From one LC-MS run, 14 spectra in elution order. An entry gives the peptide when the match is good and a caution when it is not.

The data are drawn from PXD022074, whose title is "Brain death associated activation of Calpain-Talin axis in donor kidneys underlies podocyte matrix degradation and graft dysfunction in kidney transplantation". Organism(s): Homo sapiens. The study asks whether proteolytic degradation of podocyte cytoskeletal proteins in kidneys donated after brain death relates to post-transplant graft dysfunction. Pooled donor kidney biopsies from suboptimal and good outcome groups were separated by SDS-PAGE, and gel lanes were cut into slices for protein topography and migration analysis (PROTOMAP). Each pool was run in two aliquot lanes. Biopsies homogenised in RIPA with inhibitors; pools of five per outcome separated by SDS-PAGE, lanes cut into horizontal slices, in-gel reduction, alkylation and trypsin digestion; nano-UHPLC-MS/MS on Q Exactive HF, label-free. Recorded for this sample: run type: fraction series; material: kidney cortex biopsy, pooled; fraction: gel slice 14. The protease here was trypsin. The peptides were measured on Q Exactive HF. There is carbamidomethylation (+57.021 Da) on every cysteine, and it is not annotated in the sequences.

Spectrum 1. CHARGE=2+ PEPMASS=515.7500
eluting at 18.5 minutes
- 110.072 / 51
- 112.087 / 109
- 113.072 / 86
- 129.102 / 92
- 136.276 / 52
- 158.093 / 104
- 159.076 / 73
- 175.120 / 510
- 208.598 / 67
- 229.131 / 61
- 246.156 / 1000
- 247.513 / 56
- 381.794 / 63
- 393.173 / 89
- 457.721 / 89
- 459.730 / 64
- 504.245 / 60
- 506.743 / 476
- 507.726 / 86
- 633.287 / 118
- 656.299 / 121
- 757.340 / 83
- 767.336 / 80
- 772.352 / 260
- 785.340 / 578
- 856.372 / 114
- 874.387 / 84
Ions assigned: 246.16 y2; 785.34 b6; 175.12 y1; 506.74 precursor-H2O(2+); 772.35 y6-NH3; 656.30 b5; 633.29 y5; 856.37 b7; 112.09 Imm-R-NH3; 158.09 y1-NH3; 393.17 b6(2+); 767.34 b6-H2O; 229.13 y2-NH3; 504.25 y4
Ranking:
* (+42.01)-AQREEEAR, probability 85%
* other, probability 15%
Calculated mass: 1029.4839 Da
Bond coverage: 5 of 7
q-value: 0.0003

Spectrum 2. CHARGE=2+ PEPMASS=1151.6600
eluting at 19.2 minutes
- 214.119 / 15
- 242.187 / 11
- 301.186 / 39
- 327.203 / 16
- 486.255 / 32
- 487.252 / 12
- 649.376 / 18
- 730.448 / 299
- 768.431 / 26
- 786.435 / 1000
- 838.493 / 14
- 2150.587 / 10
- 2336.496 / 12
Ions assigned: -
Ranking: unidentified

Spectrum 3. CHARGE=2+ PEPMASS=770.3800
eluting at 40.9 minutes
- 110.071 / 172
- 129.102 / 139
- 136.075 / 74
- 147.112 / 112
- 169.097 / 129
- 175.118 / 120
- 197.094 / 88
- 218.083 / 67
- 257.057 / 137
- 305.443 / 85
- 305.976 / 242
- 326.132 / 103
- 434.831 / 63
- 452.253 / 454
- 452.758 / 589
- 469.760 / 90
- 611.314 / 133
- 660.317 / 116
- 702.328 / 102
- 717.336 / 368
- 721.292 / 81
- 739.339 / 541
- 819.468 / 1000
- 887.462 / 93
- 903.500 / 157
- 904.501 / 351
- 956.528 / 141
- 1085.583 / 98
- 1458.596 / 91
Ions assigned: 819.47 y7; 110.07 Imm-H; 956.53 y8; 169.10 a2; 175.12 y1; 326.13 b3; 1085.58 y9; 469.76 y8-H2O(2+); 197.09 b2; 721.29 b6
Ranking:
* (+42.01)-GPEEEHPSVTLFR, probability 80%
* other, probability 20%

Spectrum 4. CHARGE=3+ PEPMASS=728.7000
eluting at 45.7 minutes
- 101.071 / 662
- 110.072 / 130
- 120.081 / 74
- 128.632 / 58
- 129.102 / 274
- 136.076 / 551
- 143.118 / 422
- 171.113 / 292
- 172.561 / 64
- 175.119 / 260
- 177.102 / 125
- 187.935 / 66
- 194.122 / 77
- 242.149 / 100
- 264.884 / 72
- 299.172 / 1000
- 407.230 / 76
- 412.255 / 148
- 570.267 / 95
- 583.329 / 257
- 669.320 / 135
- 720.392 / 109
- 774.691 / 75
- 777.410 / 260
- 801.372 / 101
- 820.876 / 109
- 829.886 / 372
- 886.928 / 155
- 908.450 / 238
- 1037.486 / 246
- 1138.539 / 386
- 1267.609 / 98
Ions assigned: 299.17 b3; 101.07 Imm-Q; 136.08 Imm-Y; 143.12 a2; 1138.54 y10; 829.89 y15(2+); 171.11 b2; 175.12 y1; 777.41 y7; 583.33 y5; 1037.49 y9; 908.45 y8; 412.26 b4; 669.32 y12(2+); 110.07 Imm-H; 720.39 y6; 801.37 y14(2+); 242.15 LQ internal
Ranking:
* GLQIIGTYAQTEMGHGTHLR at M+1, probability 65%
* other, probability 35%

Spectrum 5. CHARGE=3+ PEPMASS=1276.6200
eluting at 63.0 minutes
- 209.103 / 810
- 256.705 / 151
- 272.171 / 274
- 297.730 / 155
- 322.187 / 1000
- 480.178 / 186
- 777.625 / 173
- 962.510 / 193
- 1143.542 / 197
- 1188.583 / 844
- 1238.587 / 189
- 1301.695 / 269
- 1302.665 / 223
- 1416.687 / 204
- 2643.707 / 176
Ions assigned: 322.19 b3; 209.10 b2; 272.17 y2; 1301.70 y11; 962.51 y8; 1238.59 y21(2+)
Ranking:
* AHLMSQPLAYHTPDCNKQGFIDLPEFPFGLEPR at M+2, probability 45%
* AHLMSQ(+0.98)PLAYHTPDCNKQGFIDLPEFPFGLEPR at M+1, probability 5%
* other, probability 50%
The extra dalton could be deamidation or an isotope peak.

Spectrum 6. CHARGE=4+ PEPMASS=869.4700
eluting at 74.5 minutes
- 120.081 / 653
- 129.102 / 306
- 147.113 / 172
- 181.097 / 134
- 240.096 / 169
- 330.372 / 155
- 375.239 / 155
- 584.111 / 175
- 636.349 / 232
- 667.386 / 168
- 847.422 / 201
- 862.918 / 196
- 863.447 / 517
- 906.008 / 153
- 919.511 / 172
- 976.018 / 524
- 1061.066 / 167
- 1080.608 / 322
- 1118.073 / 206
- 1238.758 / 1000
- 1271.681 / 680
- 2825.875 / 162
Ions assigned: 1271.68 y12; 120.08 Imm-F; 1080.61 b9; 129.10 y1-H2O; 636.35 y12(2+); 847.42 y8; 147.11 y1; 667.39 b12(2+); 906.01 b16(2+)
Ranking:
* KLHLVNFVEPVGLNYSMFIPTLLNQGTTAQK at M+2, probability 45%
* KLHLVNFVEPVGLN(+0.98)YSMFIPTLLNQGTTAQK at M+1, probability 15%
* other, probability 40%
The extra dalton could be deamidation or an isotope peak.

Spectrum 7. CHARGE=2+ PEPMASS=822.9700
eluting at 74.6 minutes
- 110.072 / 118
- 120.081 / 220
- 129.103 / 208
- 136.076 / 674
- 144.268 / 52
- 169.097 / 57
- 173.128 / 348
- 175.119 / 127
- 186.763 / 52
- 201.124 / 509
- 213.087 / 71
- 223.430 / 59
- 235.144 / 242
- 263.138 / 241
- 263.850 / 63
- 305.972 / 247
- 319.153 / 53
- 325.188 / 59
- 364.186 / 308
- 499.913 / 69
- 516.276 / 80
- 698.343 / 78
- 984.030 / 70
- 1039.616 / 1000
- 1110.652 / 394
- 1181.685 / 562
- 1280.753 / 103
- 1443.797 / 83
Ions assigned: 1039.62 y9; 136.08 Imm-Y; 1181.69 y11; 201.12 b2; 1110.65 y10; 173.13 a2; 364.19 b3; 235.14 VY-CO internal; 263.14 VY internal; 175.12 y1; 1280.75 y12; 516.28 b5-H2O; 169.10 AP internal
Ranking:
* TVYVAAPALVEELLR at M+1, probability 90%
Calculated mass: 1642.9294 Da
Bond coverage: 6 of 14
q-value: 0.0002

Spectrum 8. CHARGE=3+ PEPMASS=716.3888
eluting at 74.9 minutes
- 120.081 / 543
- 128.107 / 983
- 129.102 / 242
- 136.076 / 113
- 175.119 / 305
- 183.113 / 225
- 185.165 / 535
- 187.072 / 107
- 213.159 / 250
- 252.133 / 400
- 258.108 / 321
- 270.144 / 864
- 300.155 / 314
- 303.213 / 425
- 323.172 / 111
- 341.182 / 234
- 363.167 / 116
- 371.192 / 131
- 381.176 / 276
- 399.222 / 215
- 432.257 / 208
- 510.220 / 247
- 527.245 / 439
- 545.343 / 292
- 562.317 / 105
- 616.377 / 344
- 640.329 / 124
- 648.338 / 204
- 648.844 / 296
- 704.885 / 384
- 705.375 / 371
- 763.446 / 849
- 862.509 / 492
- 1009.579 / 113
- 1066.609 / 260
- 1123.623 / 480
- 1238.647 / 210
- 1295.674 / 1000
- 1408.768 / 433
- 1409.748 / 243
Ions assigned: 1295.67 y12; 128.11 a1; 270.14 b2; 763.45 y6; 120.08 Imm-F; 185.17 IV-CO internal; 862.51 y7; 1123.62 y10; 527.25 b5; 1408.77 y13; 303.21 y2; 252.13 b2-H2O; 704.89 y13(2+); 616.38 y5; 258.11 AGE internal; 300.16 GEI internal; 175.12 y1; 648.84 y12(2+) M+1; 545.34 y4; 381.18 b4-NH3; 1066.61 y9; 213.16 IV internal; 510.22 b5-NH3; 341.18 b3; 399.22 GEIV internal; 1238.65 y11; 432.26 y3; 648.34 y12(2+); 371.19 AGEI internal; 640.33 b6; 1009.58 y8; 323.17 b3-H2O; 187.07 GE internal; 562.32 y10(2+)
Ranking:
* (+42.01)-LNAGEIVIGDGGFVFALEKR, probability 85%
* other, probability 15%
Calculated mass: 2146.1423 Da
Bond coverage: 17 of 19
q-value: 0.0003

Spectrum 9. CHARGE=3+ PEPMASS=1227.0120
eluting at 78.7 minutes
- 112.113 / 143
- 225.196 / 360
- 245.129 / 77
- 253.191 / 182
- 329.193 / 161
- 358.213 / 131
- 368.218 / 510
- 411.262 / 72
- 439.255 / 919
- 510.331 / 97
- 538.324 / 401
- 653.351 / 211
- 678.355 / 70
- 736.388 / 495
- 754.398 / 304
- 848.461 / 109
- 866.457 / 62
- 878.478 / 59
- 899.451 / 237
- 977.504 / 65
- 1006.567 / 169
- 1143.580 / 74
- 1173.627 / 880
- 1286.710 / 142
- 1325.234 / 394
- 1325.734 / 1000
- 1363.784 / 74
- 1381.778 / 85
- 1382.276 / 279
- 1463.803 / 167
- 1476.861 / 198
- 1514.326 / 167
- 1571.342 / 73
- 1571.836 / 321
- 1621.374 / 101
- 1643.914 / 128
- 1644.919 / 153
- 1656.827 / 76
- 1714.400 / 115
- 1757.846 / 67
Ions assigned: 1325.73 y24(2+) M+1; 439.26 b4; 1173.63 y11; 368.22 b3; 736.39 b7-H2O; 538.32 b5; 1325.23 y24(2+); 225.20 a2; 754.40 b7; 899.45 b8-H2O; 653.35 b6; 253.19 b2; 329.19 y3; 1644.92 y15 M+1; 112.11 a1; 1286.71 y12; 358.21 PFL internal; 1643.91 y15; 848.46 y8; 510.33 a5; 1381.78 y25(2+); 245.13 PF internal; 1571.34 y28(2+); 411.26 a4; 678.36 y6; 977.50 y9
Ranking:
* (+26.02)-LLDAVDTYIPVPARDLEKPFLLPVEAVYSVPGR, probability 40%
* other, probability 60%

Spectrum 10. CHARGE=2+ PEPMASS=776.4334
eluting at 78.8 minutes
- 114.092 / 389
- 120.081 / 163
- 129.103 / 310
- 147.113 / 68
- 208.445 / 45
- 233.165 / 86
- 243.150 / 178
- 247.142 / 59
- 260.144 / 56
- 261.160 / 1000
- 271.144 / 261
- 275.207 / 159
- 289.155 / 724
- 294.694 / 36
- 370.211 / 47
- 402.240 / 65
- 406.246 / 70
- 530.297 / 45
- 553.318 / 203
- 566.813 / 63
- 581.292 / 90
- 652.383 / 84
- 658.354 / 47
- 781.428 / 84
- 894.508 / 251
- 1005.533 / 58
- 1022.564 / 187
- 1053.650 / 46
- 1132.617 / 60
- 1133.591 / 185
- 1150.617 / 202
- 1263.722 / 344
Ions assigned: 261.16 a2; 289.16 b2; 114.09 a1; 1263.72 y10; 129.10 y1-H2O; 271.14 b2-H2O; 894.51 y7; 553.32 y4; 1150.62 y9; 1022.56 y8; 1133.59 y9-NH3; 120.08 Imm-F; 275.21 y2; 652.38 y5; 781.43 y6; 406.25 y3; 147.11 y1; 402.24 b3; 566.81 y9-H2O(2+); 1132.62 y9-H2O; 247.14 VF internal; 1005.53 y8-NH3; 260.14 MK internal; 370.21 LQQ internal; 658.35 b5; 530.30 b4
Ranking:
* (+42.01)-VFLQQLEVFMKK, probability 85%
* other, probability 15%
Calculated mass: 1550.8531 Da
Bond coverage: 10 of 11
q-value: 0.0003

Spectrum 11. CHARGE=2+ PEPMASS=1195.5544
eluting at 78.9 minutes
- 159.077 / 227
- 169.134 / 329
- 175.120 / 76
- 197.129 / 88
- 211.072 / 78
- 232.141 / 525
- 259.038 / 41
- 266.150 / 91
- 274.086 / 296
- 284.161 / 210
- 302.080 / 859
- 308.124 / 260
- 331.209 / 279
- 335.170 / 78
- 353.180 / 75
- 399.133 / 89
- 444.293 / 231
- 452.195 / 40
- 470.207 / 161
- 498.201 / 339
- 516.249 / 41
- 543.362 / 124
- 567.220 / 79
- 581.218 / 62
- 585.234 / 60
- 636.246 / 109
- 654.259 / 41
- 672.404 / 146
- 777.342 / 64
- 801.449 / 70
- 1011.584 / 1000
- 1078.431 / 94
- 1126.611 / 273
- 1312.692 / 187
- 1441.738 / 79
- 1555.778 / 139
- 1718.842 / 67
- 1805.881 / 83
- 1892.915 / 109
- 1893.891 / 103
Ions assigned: 1011.58 y9; 302.08 b2; 232.14 y2; 498.20 b4; 169.13 PV-CO internal; 274.09 a2; 331.21 y3; 1126.61 y10; 444.29 y4; 284.16 PVS internal; 1312.69 y11; 470.21 a4; 672.40 y6; 1555.78 y13; 543.36 y5; 1892.92 y16; 266.15 PVS-H2O internal; 399.13 b3; 197.13 PV internal; 1805.88 y15; 567.22 b5-H2O; 1441.74 y12; 175.12 y1; 801.45 y7; 1718.84 y14; 585.23 b5; 654.26 b6-H2O
Ranking:
* (+26.02)-DCPVSSYNEWDPLEEVIVGR, probability 90%
Calculated mass: 2389.0896 Da
Bond coverage: 17 of 19
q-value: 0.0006

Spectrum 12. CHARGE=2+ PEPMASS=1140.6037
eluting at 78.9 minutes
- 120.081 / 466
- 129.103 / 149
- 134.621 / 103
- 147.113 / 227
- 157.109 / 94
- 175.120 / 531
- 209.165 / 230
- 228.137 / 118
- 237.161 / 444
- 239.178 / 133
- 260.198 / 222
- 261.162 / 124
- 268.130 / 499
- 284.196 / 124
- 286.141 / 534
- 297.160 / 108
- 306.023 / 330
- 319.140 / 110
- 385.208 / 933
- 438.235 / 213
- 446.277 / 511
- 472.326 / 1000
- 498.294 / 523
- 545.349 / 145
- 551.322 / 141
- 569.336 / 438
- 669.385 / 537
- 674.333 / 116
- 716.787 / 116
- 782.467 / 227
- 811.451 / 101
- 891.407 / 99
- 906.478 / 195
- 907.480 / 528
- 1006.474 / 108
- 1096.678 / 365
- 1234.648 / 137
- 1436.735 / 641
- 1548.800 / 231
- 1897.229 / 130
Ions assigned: 385.21 b4; 286.14 b3; 498.29 b5; 446.28 y3; 268.13 b3-H2O; 569.34 b6; 1548.80 y14; 147.11 y1; 260.20 y2; 129.10 y1-H2O; 545.35 y4; 551.32 b6-H2O; 1234.65 y10; 284.20 VLA internal
Ranking:
* (+42.01)-GSVVLAYSGGLDTSCILVWLK, probability 85%
* other, probability 15%
Calculated mass: 2279.1872 Da
Bond coverage: 10 of 20
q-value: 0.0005

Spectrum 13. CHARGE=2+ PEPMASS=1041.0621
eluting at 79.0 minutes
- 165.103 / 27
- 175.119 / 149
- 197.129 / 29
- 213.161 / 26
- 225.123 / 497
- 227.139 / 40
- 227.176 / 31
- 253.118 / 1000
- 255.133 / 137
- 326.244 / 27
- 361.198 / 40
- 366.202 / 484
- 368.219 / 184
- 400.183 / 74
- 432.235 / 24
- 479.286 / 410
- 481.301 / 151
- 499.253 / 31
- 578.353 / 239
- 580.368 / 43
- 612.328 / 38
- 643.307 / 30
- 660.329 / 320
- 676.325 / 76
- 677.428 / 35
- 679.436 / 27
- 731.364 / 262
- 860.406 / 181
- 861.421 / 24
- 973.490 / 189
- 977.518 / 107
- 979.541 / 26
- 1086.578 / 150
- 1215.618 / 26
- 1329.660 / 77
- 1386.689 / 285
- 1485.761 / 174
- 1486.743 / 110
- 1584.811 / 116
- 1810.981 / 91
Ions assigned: 368.22 b3; 481.30 b4; 175.12 y1; 255.13 b2; 676.33 y5; 580.37 b5; 361.20 y2; 227.14 a2; 612.33 y5-CH4SO; 679.44 b6; 979.54 b9; 432.24 y3
Ranking:
* (+26.02)-DILIVVGNEIIEAPM(+15.99)AWR, probability 40%
* other, probability 60%

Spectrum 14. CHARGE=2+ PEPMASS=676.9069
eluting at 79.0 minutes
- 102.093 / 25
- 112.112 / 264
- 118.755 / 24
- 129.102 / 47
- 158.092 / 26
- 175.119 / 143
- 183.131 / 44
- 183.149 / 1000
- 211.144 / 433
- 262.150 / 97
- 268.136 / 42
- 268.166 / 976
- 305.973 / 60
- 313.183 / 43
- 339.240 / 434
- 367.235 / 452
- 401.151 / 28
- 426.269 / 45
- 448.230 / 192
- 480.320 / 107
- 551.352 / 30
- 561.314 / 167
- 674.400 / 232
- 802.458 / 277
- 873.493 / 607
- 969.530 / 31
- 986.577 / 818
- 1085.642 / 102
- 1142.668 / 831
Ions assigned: 183.15 a2; 268.17 b3; 1142.67 y10; 986.58 y8; 873.49 y7; 367.24 b4; 339.24 a4; 211.14 b2; 802.46 y6; 674.40 y5; 448.23 y3; 561.31 y4; 175.12 y1; 480.32 b5; 1085.64 y9; 262.15 y2; 426.27 LAQL internal; 551.35 b6; 158.09 y1-NH3
Ranking:
* (+26.02)-ALGVLAQLIWSR, probability 80%
* other, probability 20%